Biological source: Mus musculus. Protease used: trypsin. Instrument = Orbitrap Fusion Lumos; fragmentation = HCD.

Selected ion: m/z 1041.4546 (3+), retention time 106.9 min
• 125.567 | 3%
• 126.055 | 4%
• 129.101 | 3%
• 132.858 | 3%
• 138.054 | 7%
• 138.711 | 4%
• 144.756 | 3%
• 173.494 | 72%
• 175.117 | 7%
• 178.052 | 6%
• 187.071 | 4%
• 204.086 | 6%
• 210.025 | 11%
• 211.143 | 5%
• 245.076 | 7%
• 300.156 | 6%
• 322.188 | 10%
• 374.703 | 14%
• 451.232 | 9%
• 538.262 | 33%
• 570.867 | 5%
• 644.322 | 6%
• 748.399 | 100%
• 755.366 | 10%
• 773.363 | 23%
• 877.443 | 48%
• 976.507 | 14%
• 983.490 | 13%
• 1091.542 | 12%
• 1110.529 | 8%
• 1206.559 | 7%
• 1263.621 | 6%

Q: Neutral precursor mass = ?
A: The calculation (m/z − 1.00728) × 3 returns 3121.342 Da.

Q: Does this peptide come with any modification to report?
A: No, none.

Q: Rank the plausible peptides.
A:
- LGEESKEPLSDEDEEDNDDVEPISEFR (confidence 99%)

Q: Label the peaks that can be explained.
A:
y1	175.117
int(GE)	187.071
int(PL)	211.143
int(DE)	245.076
b3	300.156
y2	322.188
y6^2	374.703
y3	451.232
y4	538.262
b6	644.322
y6	748.399
b7-H2O	755.366
b7	773.363
y7	877.443
y8	976.507
b9	983.490
y9	1091.542
y10	1206.559

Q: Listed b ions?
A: b3, b6, b7 and b9.

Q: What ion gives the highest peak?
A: m/z 748.399 corresponds to y6, i.e. the last 6 residues (PISEFR), charge 1+.

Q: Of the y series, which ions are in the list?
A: y1, y2, y3, y4, y6, y7, y8, y9 and y10.